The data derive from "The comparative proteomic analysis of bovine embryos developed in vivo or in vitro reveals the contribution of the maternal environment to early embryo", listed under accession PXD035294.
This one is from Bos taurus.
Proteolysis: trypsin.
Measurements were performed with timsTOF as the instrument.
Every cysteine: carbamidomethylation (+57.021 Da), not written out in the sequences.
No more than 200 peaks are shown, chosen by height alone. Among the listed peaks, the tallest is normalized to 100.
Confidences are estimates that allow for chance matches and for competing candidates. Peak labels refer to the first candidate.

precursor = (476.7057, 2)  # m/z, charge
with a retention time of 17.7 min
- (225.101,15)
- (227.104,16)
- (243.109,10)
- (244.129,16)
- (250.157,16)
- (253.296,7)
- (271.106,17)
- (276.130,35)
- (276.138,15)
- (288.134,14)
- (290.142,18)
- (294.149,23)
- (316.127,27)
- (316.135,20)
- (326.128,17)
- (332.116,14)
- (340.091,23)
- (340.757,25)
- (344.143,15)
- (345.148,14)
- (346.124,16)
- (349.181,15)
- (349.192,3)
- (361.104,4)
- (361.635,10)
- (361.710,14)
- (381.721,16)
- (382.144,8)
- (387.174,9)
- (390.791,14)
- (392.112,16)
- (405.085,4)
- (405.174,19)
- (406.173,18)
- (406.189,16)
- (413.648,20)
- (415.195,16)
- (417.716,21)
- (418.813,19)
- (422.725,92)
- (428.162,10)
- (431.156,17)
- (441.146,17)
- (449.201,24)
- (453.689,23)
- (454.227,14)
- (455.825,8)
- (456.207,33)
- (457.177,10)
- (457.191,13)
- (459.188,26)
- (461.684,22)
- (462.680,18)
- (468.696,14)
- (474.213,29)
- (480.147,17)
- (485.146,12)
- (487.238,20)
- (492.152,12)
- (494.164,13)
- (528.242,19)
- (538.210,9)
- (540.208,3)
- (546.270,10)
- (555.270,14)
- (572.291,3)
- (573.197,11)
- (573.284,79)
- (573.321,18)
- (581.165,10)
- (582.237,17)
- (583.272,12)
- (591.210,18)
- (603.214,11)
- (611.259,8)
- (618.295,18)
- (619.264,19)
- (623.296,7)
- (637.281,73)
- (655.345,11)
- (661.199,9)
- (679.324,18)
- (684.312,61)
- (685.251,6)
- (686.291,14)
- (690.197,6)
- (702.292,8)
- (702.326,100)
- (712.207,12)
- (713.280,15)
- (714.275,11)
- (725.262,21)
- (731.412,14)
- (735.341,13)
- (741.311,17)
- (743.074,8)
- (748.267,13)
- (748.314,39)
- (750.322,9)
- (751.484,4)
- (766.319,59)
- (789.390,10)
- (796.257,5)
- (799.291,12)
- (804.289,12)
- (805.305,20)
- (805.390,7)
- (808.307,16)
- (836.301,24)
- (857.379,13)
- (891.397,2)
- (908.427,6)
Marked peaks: a2 288.134; y2 294.149; b2 316.127; y3-H2O 405.174; b3 415.195; y4-CH4SO 474.213; y4 538.210; y5-CH4SO 573.284; y5-H2O 619.264; y5 637.281; y6-CH4SO 702.326; y6-H2O 748.314; y6 766.319
Assignment: WEVDEM(ox)K
Posterior probability: 0.95
Modified residues: oxidation on M6; Chemical formula: C41H61N9O15S; Mass error: -4.1 ppm; From protein: Calnexin (CANX, A7Z066); Organism: Bos taurus; Order not shown by the fragments: D4-E5, M6-K7